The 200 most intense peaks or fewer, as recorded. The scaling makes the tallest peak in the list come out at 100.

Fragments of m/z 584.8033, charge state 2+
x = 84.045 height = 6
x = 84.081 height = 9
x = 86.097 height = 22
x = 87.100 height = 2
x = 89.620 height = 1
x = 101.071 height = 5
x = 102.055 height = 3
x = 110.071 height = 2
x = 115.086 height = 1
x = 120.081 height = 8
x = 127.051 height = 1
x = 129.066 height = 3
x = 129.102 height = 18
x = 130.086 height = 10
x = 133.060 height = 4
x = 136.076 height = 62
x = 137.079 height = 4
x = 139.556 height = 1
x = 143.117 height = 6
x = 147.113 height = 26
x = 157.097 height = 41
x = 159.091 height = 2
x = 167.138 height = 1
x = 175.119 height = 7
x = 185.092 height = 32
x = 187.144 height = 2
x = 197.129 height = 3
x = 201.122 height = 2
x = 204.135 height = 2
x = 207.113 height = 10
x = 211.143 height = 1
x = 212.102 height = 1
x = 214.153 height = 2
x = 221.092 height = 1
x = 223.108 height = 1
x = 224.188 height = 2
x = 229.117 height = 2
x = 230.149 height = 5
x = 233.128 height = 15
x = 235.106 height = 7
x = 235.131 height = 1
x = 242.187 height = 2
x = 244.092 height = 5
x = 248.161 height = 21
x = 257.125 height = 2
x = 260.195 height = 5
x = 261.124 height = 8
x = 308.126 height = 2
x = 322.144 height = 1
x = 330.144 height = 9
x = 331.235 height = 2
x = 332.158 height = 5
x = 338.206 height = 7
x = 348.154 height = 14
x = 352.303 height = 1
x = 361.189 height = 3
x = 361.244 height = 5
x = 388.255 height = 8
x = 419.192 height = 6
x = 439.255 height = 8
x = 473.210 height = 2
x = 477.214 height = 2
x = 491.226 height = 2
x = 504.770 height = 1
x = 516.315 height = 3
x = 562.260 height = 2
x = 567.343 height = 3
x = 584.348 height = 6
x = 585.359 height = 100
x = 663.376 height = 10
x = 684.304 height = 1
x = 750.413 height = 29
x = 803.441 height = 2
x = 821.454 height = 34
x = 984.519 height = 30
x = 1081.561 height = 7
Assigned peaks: 147.113 -> y1 | 260.195 -> y2 | 331.235 -> y3 | 388.255 -> y4 | 516.315 -> y5 | 663.376 -> y6 | 750.413 -> y7 | 821.454 -> y8 | 984.519 -> y9 | 1081.561 -> y10 | 185.092 -> b2 | 348.154 -> b3 | 419.192 -> b4 | 129.102 -> y1-H2O | 130.086 -> y1-NH3 | 242.187 -> y2-H2O | 803.441 -> y8-H2O | 330.144 -> b3-H2O | 157.097 -> a2 | 129.066 -> internal GA | 207.113 -> internal YA-CO | 233.128 -> internal PY-CO | 235.106 -> internal YA | 257.125 -> internal QGA | 261.124 -> internal PY | 332.158 -> internal PYA | 84.045 -> Q-NH3 immonium | 84.081 -> K-NH3 immonium | 86.097 -> L/I immonium | 101.071 -> Q immonium | 120.081 -> F immonium | 136.076 -> Y immonium | 87.100 -> L/I immonium isotope | 137.079 -> Y immonium isotope
ID: SPYASFQGAIK (confidence 99%)
Mods: none
Intensity explained: 66%
Backbone bonds with an ion: 10 of 10
Protein match: NADH:flavin oxidoreductase/NADH oxidase N-terminal domain-containing protein (BJF96_g4945, A0A2J8DC59)
Position in protein: 226-236
Order not shown by the fragments: none

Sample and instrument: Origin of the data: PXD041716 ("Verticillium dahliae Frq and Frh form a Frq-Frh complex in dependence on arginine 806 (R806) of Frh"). Taxon: Verticillium dahliae JR2. The sample: strain: JR2; material: mycelium; medium: simulated xylem medium; time: 2 days; extract: GFP pull-down eluate. The peptides come from proteins digested with trypsin. MS instrument: Q Exactive HF. Multiply charged fragments may be listed at their singly charged m/z, since the data were charge-deconvoluted.